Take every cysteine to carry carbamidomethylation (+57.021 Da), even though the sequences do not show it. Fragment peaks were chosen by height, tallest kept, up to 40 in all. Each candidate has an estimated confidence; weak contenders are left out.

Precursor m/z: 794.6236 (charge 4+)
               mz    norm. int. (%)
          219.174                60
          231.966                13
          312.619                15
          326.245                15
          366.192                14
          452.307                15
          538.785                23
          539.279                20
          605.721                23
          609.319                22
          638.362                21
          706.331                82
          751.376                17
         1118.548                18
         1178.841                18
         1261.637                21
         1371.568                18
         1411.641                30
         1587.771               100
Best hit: QGGAHCGDDGAGGSLLVLVPTLCPLCEEHR (0.60)
Peak identities: 706.331 = y11++, 1411.641 = y11, 605.721 = b14-NH3++, 1118.548 = b23++, 326.245 = internal LLV

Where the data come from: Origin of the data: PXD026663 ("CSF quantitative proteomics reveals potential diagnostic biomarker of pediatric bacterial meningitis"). Biological source: Homo sapiens. Conditions of this sample: material: cerebrospinal fluid. Proteolysis: trypsin. Instrument used: Q Exactive. Processing: isotope clusters collapsed and converted to charge 1; other peaks left as measured.